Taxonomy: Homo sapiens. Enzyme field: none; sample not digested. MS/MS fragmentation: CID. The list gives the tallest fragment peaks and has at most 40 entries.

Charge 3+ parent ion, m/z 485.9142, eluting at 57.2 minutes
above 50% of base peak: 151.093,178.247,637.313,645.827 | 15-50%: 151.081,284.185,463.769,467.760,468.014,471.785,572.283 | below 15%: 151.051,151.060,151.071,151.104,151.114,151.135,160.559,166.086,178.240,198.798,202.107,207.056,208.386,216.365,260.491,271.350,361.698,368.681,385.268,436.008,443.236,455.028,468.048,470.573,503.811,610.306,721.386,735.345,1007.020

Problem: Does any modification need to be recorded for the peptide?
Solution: No modifications to list.

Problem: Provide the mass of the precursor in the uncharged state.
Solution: The calculation (m/z − 1.00728) × 3 returns 1454.721 Da.

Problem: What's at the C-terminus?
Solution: F = phenylalanine.

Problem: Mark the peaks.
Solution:
y1 166.086
y6 721.386
b3 443.236
b4 572.283
b5 735.345
b9(2+) 610.306
b10(2+) 645.827
b10-NH3(2+) 637.313

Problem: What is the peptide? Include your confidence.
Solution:
1. KQWEYNEKLAF (confidence 0.99)

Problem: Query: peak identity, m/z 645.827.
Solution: At m/z 645.827: b10(2+), corresponding to the first 10 residues (KQWEYNEKLA), charge 2+.

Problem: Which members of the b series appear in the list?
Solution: b3, b4, b5, b9 and b10.

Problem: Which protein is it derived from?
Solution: Mediator of RNA polymerase II transcription subunit 12-like protein (MED12L, Q86YW9), residues 228 to 238.